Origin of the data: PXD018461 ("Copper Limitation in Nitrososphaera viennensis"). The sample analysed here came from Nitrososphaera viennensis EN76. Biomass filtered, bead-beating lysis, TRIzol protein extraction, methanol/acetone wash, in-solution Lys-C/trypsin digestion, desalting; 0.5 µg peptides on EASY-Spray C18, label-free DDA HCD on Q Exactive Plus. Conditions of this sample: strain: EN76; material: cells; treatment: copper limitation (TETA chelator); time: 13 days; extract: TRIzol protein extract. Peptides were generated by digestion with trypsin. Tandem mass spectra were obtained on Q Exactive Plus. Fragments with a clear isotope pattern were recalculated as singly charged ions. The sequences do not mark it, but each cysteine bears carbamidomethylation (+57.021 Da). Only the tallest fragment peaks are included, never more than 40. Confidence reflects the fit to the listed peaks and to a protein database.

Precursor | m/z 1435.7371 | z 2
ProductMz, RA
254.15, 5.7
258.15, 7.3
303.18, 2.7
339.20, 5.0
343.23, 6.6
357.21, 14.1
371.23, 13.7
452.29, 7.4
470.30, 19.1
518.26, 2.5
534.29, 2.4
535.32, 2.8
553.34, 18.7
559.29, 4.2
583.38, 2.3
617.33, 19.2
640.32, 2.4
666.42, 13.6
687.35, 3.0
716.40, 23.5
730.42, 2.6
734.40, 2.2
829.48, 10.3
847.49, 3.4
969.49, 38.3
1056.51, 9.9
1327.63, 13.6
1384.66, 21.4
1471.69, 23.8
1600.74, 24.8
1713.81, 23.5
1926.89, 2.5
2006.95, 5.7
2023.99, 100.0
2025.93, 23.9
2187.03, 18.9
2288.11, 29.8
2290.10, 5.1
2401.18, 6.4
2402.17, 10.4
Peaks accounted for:
254.15,b3-18
258.15,internal SAV
303.18,y2
343.23,a4
357.21,internal SAVV
371.23,b4
452.29,b5-18
470.30,b5
559.29,y4
583.38,b6
666.42,b7-18
687.35,y5
829.48,b8-18
847.49,b8
969.49,y8
1056.51,y9
1327.63,y12
1384.66,y13
1471.69,y14
1600.74,y15
1713.81,y16
1926.89,y18
2006.95,y19-17
2023.99,y19
2187.03,y20
2288.11,y21
2401.18,y22
2402.17,y22 iso1
Proposed sequence: ISAVVLTYPNVIESGPSSSPGQQQQQR
Reliability: near certain
Competing matches: none in contention
Elemental formula: C123H200N36O43
Calculated mass: 2869.4570 Da
Mass error: +0.9 ppm
Backbone bonds with an ion: 16 of 26
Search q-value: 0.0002
Protein: Luciferase-like monooxygenase family protein (NVIE_023720, A0A060HU45)
Location: 236-262
Protein's organism: Nitrososphaera viennensis
Measured neutral mass: 2869.460 Da
Order not shown by the fragments: I1-V4, N10-V11, P16-S18, P20-Q22, Q26-R27